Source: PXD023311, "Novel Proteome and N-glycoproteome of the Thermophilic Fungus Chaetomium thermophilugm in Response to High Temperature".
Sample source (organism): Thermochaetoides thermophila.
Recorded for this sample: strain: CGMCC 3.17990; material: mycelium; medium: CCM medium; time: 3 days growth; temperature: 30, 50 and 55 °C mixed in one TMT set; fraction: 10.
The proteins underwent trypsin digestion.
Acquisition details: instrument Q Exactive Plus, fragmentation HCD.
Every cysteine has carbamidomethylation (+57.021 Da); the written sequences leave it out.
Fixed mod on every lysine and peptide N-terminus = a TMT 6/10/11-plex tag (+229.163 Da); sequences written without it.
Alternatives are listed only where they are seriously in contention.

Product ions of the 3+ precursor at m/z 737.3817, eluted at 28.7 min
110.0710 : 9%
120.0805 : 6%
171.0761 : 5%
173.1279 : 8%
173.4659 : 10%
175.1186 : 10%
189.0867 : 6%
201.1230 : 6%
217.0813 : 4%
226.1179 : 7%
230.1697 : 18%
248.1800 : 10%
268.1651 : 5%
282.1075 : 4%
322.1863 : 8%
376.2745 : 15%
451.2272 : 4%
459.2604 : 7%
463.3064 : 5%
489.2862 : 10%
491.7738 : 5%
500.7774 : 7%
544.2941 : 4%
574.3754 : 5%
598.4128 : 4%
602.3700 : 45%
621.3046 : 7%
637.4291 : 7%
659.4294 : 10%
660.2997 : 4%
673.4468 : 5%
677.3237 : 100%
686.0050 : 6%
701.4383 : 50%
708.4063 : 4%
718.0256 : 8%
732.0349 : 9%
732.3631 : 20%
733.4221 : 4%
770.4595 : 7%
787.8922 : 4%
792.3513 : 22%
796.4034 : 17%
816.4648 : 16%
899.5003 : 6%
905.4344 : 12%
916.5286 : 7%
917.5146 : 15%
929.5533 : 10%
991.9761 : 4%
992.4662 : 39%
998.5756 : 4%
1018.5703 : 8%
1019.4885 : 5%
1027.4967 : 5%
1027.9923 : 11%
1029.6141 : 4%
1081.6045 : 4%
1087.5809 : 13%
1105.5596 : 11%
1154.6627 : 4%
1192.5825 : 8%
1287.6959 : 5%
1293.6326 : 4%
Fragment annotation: {"y1": 175.1186, "y2": 322.1863, "y3": 451.2272, "y3^2": 226.1179, "y5": 677.3237, "y6": 792.3513, "y7": 905.4344, "y8": 992.4662, "y9": 1105.5596, "y10": 1192.5825, "y11": 1293.6326, "b3": 489.2862, "b4": 602.3700, "b5": 701.4383, "b6": 816.4648, "b7": 917.5146, "y5-17": 660.2997, "b7-18": 899.5003, "b9-18": 1087.5809, "b11-18": 1287.6959, "a4": 574.3754, "a5": 673.4468, "int. TS-18": 171.0761, "int. SL-28": 173.1279, "int. TS": 189.0867, "int. SL": 201.1230, "int. N[Deamidated]T": 217.0813, "Imm-F": 120.0805, "tag ion": 230.1697}
Candidate peptides: {"TGTLVN[Deamidated]TTSLSIDPEEFR": "high"}
Molecular formula: C93[13C]4H157N22[15N]O35; Bonds covered: 14 of 17; From protein: Putative chaperone binding protein (CTHT_0043630, G0S8W2); Species: Chaetomium thermophilum